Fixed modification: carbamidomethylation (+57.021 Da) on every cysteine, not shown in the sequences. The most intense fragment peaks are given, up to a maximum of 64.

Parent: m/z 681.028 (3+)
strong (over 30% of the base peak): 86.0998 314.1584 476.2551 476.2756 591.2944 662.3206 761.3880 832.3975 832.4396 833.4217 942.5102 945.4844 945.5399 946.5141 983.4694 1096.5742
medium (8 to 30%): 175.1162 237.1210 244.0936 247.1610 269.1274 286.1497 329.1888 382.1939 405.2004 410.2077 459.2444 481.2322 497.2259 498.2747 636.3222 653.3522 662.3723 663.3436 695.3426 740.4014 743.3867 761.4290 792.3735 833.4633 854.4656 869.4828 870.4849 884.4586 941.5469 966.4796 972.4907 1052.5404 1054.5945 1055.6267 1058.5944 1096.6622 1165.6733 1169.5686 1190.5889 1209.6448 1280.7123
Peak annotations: 175.1162 y1, 329.1888 y3, 410.2077 b5-NH3, 476.2551 y4, 481.2322 b6-NH3, 498.2747 b6, 591.2944 y5, 662.3206 y6, 740.4014 b8, 743.3867 y7-H2O, 761.3880 y7, 832.4396 y8, 983.4694 b10, 1058.5944 y10, 1096.5742 b11, 1209.6448 b12
Peptide: GNAALAELDQLLAVADFGPR
Confidence in the match: 0.99
Formula: C90H145N25O29
Explained intensity: 38%
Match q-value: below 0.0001
Source protein: Putative ribosome-binding factor A, mitochondrial (RBFA, Q8N0V3)
Protein positions: 186-205
Neutral mass: 2040.062 Da

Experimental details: Biological source: Homo sapiens. The digest was prepared with trypsin. Instrument for these spectra: TripleTOF 5600.